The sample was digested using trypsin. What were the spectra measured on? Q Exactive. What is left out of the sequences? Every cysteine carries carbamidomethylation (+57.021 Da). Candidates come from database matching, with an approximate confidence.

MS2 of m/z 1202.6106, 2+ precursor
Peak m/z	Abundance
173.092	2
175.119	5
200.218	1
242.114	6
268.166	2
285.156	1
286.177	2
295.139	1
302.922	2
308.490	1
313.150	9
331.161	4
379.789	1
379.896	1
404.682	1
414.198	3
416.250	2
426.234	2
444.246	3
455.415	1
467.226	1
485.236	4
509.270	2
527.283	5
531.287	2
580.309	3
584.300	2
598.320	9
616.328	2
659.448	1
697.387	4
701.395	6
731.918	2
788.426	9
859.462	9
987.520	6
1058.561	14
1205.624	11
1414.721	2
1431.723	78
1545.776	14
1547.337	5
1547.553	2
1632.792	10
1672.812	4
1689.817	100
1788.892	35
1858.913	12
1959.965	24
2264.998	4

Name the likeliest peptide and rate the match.
1. TGTALTAVGSNPEFARASGVNIDR, 0.99

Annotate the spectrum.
[(1689.82, "y16"), (1431.72, "y13"), (1788.89, "b19"), (1545.78, "y14"), (1058.56, "y10"), (1205.62, "y11"), (1632.79, "y15"), (313.15, "b4-H2O"), (859.46, "b10"), (598.32, "b7-H2O"), (987.52, "y9"), (242.11, "b3-H2O"), (175.12, "y1"), (527.28, "b6-H2O"), (697.39, "b8-H2O"), (1672.81, "y16-NH3"), (331.16, "b4"), (444.25, "b5"), (616.33, "b7"), (1414.72, "y13-NH3"), (416.25, "a5"), (173.09, "internal-TA"), (426.23, "b5-H2O"), (286.18, "internal-TAL"), (268.17, "internal-TAL-H2O")]

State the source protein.
Simple sugar transport system permease (HMPREF9195_00034, A0AA87NT54, Treponema medium), residues 213 to 236.

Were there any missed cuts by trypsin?
The number of missed sites is 1: after R16.